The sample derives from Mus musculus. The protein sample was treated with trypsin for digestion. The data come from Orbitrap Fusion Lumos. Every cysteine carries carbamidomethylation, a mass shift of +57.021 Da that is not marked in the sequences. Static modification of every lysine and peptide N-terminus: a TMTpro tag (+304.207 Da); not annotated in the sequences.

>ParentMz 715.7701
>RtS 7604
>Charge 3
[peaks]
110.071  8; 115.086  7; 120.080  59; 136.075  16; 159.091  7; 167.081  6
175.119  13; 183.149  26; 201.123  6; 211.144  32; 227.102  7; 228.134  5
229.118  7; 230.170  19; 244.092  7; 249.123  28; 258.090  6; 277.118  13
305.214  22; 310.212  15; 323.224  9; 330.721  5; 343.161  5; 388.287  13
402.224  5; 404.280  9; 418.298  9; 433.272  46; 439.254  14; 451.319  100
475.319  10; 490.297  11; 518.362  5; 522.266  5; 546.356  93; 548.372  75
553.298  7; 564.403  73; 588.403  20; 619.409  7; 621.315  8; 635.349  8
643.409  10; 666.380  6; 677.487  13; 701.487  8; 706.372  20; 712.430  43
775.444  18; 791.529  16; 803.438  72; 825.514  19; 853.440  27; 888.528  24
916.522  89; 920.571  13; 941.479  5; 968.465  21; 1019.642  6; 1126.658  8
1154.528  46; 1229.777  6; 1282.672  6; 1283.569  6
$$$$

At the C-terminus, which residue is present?
Lysine, K.

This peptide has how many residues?
The peptide has 13 residues.

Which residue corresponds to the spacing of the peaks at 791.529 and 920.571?
The difference is 129.042, which corresponds to glutamate (E), residue mass 129.043.

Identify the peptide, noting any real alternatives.
QLPCIPLVENLLK 99%

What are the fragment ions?
y1 = 451.319 | b2 = 546.356 | b5 = 916.522 | y2 = 564.403 | b4 = 803.438 | b1 = 433.272 | internal-LP = 211.144 | internal-LP-CO = 183.149 | a5 = 888.528 | cleaved tag = 305.214 | a4 = 775.444 | y4 = 791.529 | internal-PLV = 310.212 | internal-PLVE = 439.254 | y3 = 677.487 | y5 = 920.571 | b3 = 643.409 | b7 = 1126.658 | internal-VE = 229.118 | internal-PLVEN = 553.298 | internal-EN = 244.092 | internal-VE-CO = 201.123 | internal-PC = 258.090 | y8 = 1229.777 | internal-PLVENL = 666.380 | y6 = 1019.642 | internal-VEN = 343.161 | a2 = 518.362 | internal-NL = 228.134